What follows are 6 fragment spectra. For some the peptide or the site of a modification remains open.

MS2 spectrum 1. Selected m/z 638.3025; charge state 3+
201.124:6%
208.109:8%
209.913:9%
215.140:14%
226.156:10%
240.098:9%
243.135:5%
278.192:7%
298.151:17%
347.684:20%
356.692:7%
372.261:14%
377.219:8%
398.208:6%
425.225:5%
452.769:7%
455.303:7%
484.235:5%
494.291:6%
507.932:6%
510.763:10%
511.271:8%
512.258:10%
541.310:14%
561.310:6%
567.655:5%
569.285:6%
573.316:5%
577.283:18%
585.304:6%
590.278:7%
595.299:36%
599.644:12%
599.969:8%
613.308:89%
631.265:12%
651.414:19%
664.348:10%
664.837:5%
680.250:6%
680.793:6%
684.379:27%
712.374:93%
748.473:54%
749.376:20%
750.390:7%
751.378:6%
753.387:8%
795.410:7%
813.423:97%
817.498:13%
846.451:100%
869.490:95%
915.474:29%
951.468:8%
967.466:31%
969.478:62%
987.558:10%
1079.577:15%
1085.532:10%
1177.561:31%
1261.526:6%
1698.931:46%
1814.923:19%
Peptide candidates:
- RPGNSTVTSS(+79.97)PPVT(+79.97)PKK 0.90
Calculated mass: 1911.8857 Da; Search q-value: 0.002; Measured neutral mass: 1911.886 Da; Order taken from the database: R1-N4, S9-S10, P11-T14, P15-K17
Matched peaks:
201.124:6% <internal-TV>
208.109:8% <unassigned>
209.913:9% <unassigned>
215.140:14% <unassigned>
226.156:10% <internal-PK>
240.098:9% <unassigned>
243.135:5% <unassigned>
278.192:7% <unassigned>
298.151:17% <b6-H2O++>
347.684:20% <b7-H2O++>
356.692:7% <b7++>
372.261:14% <y3>
377.219:8% <unassigned>
398.208:6% <b8-H2O++>
425.225:5% <b4>
452.769:7% <unassigned>
455.303:7% <y4-H3PO4>
484.235:5% <unassigned>
494.291:6% <unassigned>
507.932:6% <unassigned>
510.763:10% <unassigned>
511.271:8% <unassigned>
512.258:10% <b5>
541.310:14% <unassigned>
561.310:6% <unassigned>
567.655:5% <unassigned>
569.285:6% <unassigned>
573.316:5% <unassigned>
577.283:18% <unassigned>
585.304:6% <a6>
590.278:7% <unassigned>
595.299:36% <b6-H2O>
599.644:12% <unassigned>
599.969:8% <unassigned>
613.308:89% <b6>
631.265:12% <unassigned>
651.414:19% <y6-H3PO4>
664.348:10% <unassigned>
664.837:5% <unassigned>
680.250:6% <unassigned>
680.793:6% <unassigned>
684.379:27% <a7>
712.374:93% <b7>
748.473:54% <y7-H3PO4>
749.376:20% <unassigned>
750.390:7% <unassigned>
751.378:6% <unassigned>
753.387:8% <unassigned>
795.410:7% <b8-H2O>
813.423:97% <b8>
817.498:13% <unassigned>
846.451:100% <y7>
869.490:95% <unassigned>
915.474:29% <y8-H3PO4>
951.468:8% <unassigned>
967.466:31% <unassigned>
969.478:62% <b10-H3PO4>
987.558:10% <unassigned>
1079.577:15% <unassigned>
1085.532:10% <unassigned>
1177.561:31% <unassigned>
1261.526:6% <unassigned>
1698.931:46% <unassigned>
1814.923:19% <unassigned>

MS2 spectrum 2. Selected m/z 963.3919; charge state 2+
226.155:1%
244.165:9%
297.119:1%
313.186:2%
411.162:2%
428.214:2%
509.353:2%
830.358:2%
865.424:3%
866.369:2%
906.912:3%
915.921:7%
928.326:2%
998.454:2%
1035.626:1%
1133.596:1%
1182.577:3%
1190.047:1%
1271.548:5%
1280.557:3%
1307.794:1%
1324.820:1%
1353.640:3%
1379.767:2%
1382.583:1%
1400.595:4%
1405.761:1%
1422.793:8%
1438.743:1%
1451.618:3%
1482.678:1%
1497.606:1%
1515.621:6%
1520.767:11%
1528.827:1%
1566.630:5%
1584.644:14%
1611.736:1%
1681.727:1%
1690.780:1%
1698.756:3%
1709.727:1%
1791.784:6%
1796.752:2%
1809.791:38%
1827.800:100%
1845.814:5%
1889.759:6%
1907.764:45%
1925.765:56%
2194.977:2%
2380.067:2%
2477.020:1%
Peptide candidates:
- ESEEGNPVRGSEEDS(+79.97)PK 0.99
Calculated mass: 1924.7688 Da; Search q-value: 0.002; Measured neutral mass: 1924.769 Da; Order taken from the database: G5-N6, P7-R9, G10-E12, P16-K17
Matched peaks:
226.155:1% <y2-H2O>
244.165:9% <y2>
297.119:1% <unassigned>
313.186:2% <y3-H3PO4>
411.162:2% <y3>
428.214:2% <y4-H3PO4>
509.353:2% <unassigned>
830.358:2% <y8-H3PO4>
865.424:3% <unassigned>
866.369:2% <unassigned>
906.912:3% <unassigned>
915.921:7% <unassigned>
928.326:2% <y8>
998.454:2% <b9>
1035.626:1% <unassigned>
1133.596:1% <unassigned>
1182.577:3% <y11-H3PO4>
1190.047:1% <unassigned>
1271.548:5% <b12>
1280.557:3% <y11>
1307.794:1% <unassigned>
1324.820:1% <unassigned>
1353.640:3% <y13-H3PO4>
1379.767:2% <unassigned>
1382.583:1% <b13-H2O>
1400.595:4% <b13>
1405.761:1% <unassigned>
1422.793:8% <unassigned>
1438.743:1% <unassigned>
1451.618:3% <y13>
1482.678:1% <y14-H3PO4>
1497.606:1% <b14-H2O>
1515.621:6% <b14>
1520.767:11% <unassigned>
1528.827:1% <unassigned>
1566.630:5% <unassigned>
1584.644:14% <b15-H3PO4>
1611.736:1% <y15-H3PO4>
1681.727:1% <unassigned>
1690.780:1% <unassigned>
1698.756:3% <y16-H3PO4>
1709.727:1% <y15>
1791.784:6% <unassigned>
1796.752:2% <y16>
1809.791:38% <unassigned>
1827.800:100% <unassigned>
1845.814:5% <unassigned>
1889.759:6% <unassigned>
1907.764:45% <unassigned>
1925.765:56% <precursor>
2194.977:2% <unassigned>
2380.067:2% <unassigned>
2477.020:1% <unassigned>

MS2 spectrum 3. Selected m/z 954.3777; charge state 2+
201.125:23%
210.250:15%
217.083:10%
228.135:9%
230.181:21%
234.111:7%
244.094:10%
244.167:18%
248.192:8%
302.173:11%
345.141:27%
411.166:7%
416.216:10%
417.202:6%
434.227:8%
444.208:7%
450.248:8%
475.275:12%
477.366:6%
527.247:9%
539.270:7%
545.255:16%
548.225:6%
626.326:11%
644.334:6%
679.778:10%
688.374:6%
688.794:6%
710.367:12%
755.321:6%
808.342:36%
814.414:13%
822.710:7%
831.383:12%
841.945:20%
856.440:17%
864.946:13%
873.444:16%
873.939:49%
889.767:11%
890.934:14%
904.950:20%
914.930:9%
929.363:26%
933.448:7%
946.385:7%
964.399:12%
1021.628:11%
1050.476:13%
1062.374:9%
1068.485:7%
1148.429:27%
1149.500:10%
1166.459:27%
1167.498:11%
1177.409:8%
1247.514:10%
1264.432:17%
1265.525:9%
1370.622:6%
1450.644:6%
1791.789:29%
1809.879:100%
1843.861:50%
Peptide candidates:
- SITDQVSDSS(+79.97)PYHS(+79.97)PK 0.95
Calculated mass: 1906.7387 Da; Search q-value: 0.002; Measured neutral mass: 1906.741 Da; Order taken from the database: S1-I2, S9-S10, P11-Y12, P15-K16
Matched peaks:
201.125:23% <b2>
210.250:15% <unassigned>
217.083:10% <unassigned>
228.135:9% <unassigned>
230.181:21% <unassigned>
234.111:7% <unassigned>
244.094:10% <unassigned>
244.167:18% <y2>
248.192:8% <unassigned>
302.173:11% <b3>
345.141:27% <internal-TDQ>
411.166:7% <y3>
416.216:10% <unassigned>
417.202:6% <b4>
434.227:8% <unassigned>
444.208:7% <internal-TDQV>
450.248:8% <y4-H3PO4>
475.275:12% <unassigned>
477.366:6% <unassigned>
527.247:9% <b5-H2O>
539.270:7% <unassigned>
545.255:16% <b5>
548.225:6% <y4>
626.326:11% <b6-H2O>
644.334:6% <b6>
679.778:10% <unassigned>
688.374:6% <unassigned>
688.794:6% <unassigned>
710.367:12% <y6-H3PO4>
755.321:6% <unassigned>
808.342:36% <y6>
814.414:13% <unassigned>
822.710:7% <unassigned>
831.383:12% <unassigned>
841.945:20% <unassigned>
856.440:17% <unassigned>
864.946:13% <unassigned>
873.444:16% <unassigned>
873.939:49% <unassigned>
889.767:11% <unassigned>
890.934:14% <unassigned>
904.950:20% <unassigned>
914.930:9% <unassigned>
929.363:26% <unassigned>
933.448:7% <unassigned>
946.385:7% <unassigned>
964.399:12% <y8-H3PO4>
1021.628:11% <unassigned>
1050.476:13% <unassigned>
1062.374:9% <y8>
1068.485:7% <unassigned>
1148.429:27% <unassigned>
1149.500:10% <unassigned>
1166.459:27% <y10-H3PO4>
1167.498:11% <unassigned>
1177.409:8% <y9>
1247.514:10% <unassigned>
1264.432:17% <y10>
1265.525:9% <y11-H3PO4>
1370.622:6% <unassigned>
1450.644:6% <unassigned>
1791.789:29% <unassigned>
1809.879:100% <unassigned>
1843.861:50% <unassigned>

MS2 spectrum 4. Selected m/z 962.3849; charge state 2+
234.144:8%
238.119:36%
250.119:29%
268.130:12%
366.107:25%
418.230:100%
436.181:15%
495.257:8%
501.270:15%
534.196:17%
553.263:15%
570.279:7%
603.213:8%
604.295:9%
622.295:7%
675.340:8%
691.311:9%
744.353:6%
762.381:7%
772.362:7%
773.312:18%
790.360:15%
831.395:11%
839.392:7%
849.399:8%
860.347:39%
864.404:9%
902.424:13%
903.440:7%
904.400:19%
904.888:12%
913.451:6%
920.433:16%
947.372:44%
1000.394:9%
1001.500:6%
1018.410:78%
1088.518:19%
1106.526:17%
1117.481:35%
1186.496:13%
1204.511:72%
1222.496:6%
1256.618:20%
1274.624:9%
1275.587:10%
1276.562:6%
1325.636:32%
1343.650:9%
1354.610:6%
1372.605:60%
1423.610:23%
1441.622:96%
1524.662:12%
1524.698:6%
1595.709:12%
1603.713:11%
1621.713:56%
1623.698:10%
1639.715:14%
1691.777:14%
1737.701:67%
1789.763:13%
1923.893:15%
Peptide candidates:
- DAPTS(+79.97)PASVASSSST(+79.97)PSSK 0.80
- DAPT(+79.97)SPASVASSSST(+79.97)PSSK 0.10
Measured neutral mass: 1922.755 Da
Matched peaks (best match):
234.144:8% <y2>
238.119:36% <unassigned>
250.119:29% <unassigned>
268.130:12% <unassigned>
366.107:25% <internal-PTS(+79.97)>
418.230:100% <y4>
436.181:15% <unassigned>
495.257:8% <unassigned>
501.270:15% <y5-H3PO4>
534.196:17% <internal-PTS(+79.97)PA>
553.263:15% <unassigned>
570.279:7% <unassigned>
603.213:8% <unassigned>
604.295:9% <unassigned>
622.295:7% <unassigned>
675.340:8% <y7-H3PO4>
691.311:9% <unassigned>
744.353:6% <unassigned>
762.381:7% <unassigned>
772.362:7% <unassigned>
773.312:18% <y7>
790.360:15% <unassigned>
831.395:11% <unassigned>
839.392:7% <unassigned>
849.399:8% <y9-H3PO4>
860.347:39% <y8>
864.404:9% <unassigned>
902.424:13% <unassigned>
903.440:7% <unassigned>
904.400:19% <unassigned>
904.888:12% <unassigned>
913.451:6% <unassigned>
920.433:16% <y10-H3PO4>
947.372:44% <y9>
1000.394:9% <y10-H2O>
1001.500:6% <unassigned>
1018.410:78% <y10>
1088.518:19% <unassigned>
1106.526:17% <y12-H3PO4>
1117.481:35% <y11>
1186.496:13% <y12-H2O>
1204.511:72% <y12>
1222.496:6% <unassigned>
1256.618:20% <unassigned>
1274.624:9% <y14-H3PO4>
1275.587:10% <unassigned>
1276.562:6% <unassigned>
1325.636:32% <unassigned>
1343.650:9% <unassigned>
1354.610:6% <unassigned>
1372.605:60% <y14>
1423.610:23% <unassigned>
1441.622:96% <y15-H3PO4>
1524.662:12% <unassigned>
1524.698:6% <unassigned>
1595.709:12% <unassigned>
1603.713:11% <unassigned>
1621.713:56% <unassigned>
1623.698:10% <unassigned>
1639.715:14% <y17-H3PO4>
1691.777:14% <unassigned>
1737.701:67% <y17>
1789.763:13% <unassigned>
1923.893:15% <unassigned>

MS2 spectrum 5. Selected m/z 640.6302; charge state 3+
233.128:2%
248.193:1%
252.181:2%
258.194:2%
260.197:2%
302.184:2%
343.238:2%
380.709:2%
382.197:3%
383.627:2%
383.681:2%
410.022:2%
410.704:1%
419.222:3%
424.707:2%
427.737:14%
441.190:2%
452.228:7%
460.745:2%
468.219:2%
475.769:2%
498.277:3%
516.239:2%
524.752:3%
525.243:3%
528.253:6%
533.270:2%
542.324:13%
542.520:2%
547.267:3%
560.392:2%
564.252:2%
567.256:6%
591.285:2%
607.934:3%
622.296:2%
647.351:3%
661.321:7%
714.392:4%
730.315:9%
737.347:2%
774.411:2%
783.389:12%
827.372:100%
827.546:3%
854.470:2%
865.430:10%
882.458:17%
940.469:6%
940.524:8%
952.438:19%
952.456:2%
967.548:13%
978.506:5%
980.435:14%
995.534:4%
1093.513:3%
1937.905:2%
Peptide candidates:
- S(+79.97)KNRNSNVIPYDYNR 0.55
- SKNRNS(+79.97)NVIPYDYNR 0.35
Measured neutral mass: 1918.869 Da
Matched peaks (best match):
233.128:2% <unassigned>
248.193:1% <unassigned>
252.181:2% <unassigned>
258.194:2% <unassigned>
260.197:2% <unassigned>
302.184:2% <unassigned>
343.238:2% <unassigned>
380.709:2% <unassigned>
382.197:3% <unassigned>
383.627:2% <unassigned>
383.681:2% <unassigned>
410.022:2% <unassigned>
410.704:1% <unassigned>
419.222:3% <unassigned>
424.707:2% <unassigned>
427.737:14% <unassigned>
441.190:2% <b7++>
452.228:7% <y3>
460.745:2% <unassigned>
468.219:2% <unassigned>
475.769:2% <unassigned>
498.277:3% <b9-H3PO4++>
516.239:2% <unassigned>
524.752:3% <unassigned>
525.243:3% <unassigned>
528.253:6% <unassigned>
533.270:2% <unassigned>
542.324:13% <unassigned>
542.520:2% <unassigned>
547.267:3% <b9++>
560.392:2% <unassigned>
564.252:2% <unassigned>
567.256:6% <y4>
591.285:2% <unassigned>
607.934:3% <unassigned>
622.296:2% <unassigned>
647.351:3% <unassigned>
661.321:7% <unassigned>
714.392:4% <unassigned>
730.315:9% <y5>
737.347:2% <unassigned>
774.411:2% <unassigned>
783.389:12% <b7-H3PO4>
827.372:100% <y6>
827.546:3% <unassigned>
854.470:2% <unassigned>
865.430:10% <unassigned>
882.458:17% <b8-H3PO4>
940.469:6% <y7>
940.524:8% <unassigned>
952.438:19% <a8>
952.456:2% <unassigned>
967.548:13% <unassigned>
978.506:5% <unassigned>
980.435:14% <b8>
995.534:4% <b9-H3PO4>
1093.513:3% <b9>
1937.905:2% <unassigned>

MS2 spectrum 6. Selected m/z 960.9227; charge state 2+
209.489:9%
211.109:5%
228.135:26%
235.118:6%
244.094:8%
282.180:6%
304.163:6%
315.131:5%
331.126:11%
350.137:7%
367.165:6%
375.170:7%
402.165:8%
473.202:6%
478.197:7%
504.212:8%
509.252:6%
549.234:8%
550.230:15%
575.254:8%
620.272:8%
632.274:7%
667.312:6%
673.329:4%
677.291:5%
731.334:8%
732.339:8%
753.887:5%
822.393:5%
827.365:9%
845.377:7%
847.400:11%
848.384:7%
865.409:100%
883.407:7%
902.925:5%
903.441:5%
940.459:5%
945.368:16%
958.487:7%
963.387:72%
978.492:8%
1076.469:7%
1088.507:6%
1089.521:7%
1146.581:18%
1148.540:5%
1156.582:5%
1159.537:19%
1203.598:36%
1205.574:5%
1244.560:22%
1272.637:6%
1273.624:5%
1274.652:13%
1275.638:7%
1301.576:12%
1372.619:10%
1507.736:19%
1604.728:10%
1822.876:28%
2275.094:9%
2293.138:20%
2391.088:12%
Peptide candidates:
- FSDQAAGPAIPTSNSYS(+79.97)K 0.60
- FSDQAAGPAIPTSNS(+79.97)YSK 0.20
- FSDQAAGPAIPTS(+79.97)NSYSK 0.10
Measured neutral mass: 1919.831 Da
Matched peaks (best match):
209.489:9% <unassigned>
211.109:5% <unassigned>
228.135:26% <unassigned>
235.118:6% <unassigned>
244.094:8% <internal-DQ>
282.180:6% <internal-PAI>
304.163:6% <unassigned>
315.131:5% <internal-DQA>
331.126:11% <internal-SDQ>
350.137:7% <b3>
367.165:6% <unassigned>
375.170:7% <unassigned>
402.165:8% <internal-SDQA>
473.202:6% <unassigned>
478.197:7% <b4>
504.212:8% <unassigned>
509.252:6% <unassigned>
549.234:8% <b5>
550.230:15% <unassigned>
575.254:8% <unassigned>
620.272:8% <b6>
632.274:7% <unassigned>
667.312:6% <y6-H3PO4>
673.329:4% <unassigned>
677.291:5% <b7>
731.334:8% <unassigned>
732.339:8% <unassigned>
753.887:5% <unassigned>
822.393:5% <unassigned>
827.365:9% <b9-H2O>
845.377:7% <b9>
847.400:11% <unassigned>
848.384:7% <unassigned>
865.409:100% <y8-H3PO4>
883.407:7% <unassigned>
902.925:5% <unassigned>
903.441:5% <unassigned>
940.459:5% <b10-H2O>
945.368:16% <y8-H2O>
958.487:7% <unassigned>
963.387:72% <y8>
978.492:8% <y9-H3PO4>
1076.469:7% <y9>
1088.507:6% <unassigned>
1089.521:7% <unassigned>
1146.581:18% <y11-H3PO4>
1148.540:5% <unassigned>
1156.582:5% <b12>
1159.537:19% <unassigned>
1203.598:36% <y12-H3PO4>
1205.574:5% <unassigned>
1244.560:22% <y11>
1272.637:6% <unassigned>
1273.624:5% <unassigned>
1274.652:13% <y13-H3PO4>
1275.638:7% <y13-H3PO4 isotope>
1301.576:12% <y12>
1372.619:10% <y13>
1507.736:19% <unassigned>
1604.728:10% <unassigned>
1822.876:28% <unassigned>
2275.094:9% <unassigned>
2293.138:20% <unassigned>
2391.088:12% <unassigned>

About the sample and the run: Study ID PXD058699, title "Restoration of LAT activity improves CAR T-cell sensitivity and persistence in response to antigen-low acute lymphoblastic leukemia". The sample was sourced from Homo sapiens. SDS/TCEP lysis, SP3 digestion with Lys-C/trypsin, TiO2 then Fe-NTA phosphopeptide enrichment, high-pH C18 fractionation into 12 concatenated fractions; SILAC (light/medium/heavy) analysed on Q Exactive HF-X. Cleaved with trypsin. The peptides were measured on Q Exactive HF-X. Fragment m/z values are singly charged equivalents where a charge could be assigned, and as recorded otherwise.